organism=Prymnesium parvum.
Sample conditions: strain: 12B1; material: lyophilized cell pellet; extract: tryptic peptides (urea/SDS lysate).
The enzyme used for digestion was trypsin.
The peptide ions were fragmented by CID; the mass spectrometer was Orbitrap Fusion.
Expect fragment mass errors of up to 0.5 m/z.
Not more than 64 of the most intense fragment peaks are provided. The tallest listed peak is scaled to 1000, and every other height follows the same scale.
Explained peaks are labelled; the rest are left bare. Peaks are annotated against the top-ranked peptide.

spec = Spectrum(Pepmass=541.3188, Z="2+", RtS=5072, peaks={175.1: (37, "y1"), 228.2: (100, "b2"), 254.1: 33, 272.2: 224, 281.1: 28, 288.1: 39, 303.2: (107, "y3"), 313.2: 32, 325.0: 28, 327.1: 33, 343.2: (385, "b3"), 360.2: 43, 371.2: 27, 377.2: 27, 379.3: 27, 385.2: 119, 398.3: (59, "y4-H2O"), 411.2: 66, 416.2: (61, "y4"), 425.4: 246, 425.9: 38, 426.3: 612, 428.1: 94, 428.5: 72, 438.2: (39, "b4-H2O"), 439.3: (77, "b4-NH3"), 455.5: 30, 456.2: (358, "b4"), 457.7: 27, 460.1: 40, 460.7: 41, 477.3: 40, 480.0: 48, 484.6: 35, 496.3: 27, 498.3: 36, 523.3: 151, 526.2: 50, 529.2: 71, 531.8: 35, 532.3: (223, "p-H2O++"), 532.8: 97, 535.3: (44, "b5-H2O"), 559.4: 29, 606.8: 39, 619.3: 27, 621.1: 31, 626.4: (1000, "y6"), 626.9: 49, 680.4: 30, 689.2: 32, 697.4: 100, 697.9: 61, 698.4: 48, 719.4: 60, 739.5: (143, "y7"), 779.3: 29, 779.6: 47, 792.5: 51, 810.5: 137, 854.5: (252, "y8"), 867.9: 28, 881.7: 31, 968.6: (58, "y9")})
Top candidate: INDLPLLGAR
Certainty: secure, 99%
Elemental formula: C48H84N14O14
Bond coverage: 7 of 9
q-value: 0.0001
Protein: monogalactosyldiacylglycerol synthase (AB1Y20_007868, A0AB34IUY2)
Organism: Prymnesium parvum
Observed mass: 1080.623 Da
Order taken from the database: P5-L6, G8-A9